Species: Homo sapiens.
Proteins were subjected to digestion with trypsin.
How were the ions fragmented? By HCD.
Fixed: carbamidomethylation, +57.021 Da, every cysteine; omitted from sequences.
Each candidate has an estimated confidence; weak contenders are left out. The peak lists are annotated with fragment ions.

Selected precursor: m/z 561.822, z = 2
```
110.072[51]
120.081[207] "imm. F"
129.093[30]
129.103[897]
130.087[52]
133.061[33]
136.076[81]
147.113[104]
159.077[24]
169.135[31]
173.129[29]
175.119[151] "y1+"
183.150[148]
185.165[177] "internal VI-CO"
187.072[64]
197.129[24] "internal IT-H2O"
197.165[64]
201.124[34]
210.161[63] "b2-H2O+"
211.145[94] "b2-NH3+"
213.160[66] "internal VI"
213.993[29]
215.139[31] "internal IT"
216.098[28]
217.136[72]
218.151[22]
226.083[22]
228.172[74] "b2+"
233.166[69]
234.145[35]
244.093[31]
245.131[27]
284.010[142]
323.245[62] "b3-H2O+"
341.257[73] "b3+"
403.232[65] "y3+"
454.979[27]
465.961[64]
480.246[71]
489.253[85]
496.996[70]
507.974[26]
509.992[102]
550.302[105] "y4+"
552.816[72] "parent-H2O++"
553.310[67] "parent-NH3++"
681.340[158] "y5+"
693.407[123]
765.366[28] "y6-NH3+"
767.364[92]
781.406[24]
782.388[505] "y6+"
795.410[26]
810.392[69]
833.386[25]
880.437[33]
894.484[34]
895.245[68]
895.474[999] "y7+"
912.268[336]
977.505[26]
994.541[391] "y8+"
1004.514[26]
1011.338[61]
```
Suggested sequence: KVITMFVQ[Deamidated]R, 99%
Modified residues: deamidation on Q8; Formula: C51H87N13O13S; Calculated monoisotopic mass: 1121.6267 Da; Explained intensity: 49%; Cleavages seen: 7 of 8; Species: Homo sapiens; Order not shown by the fragments: V7-Q8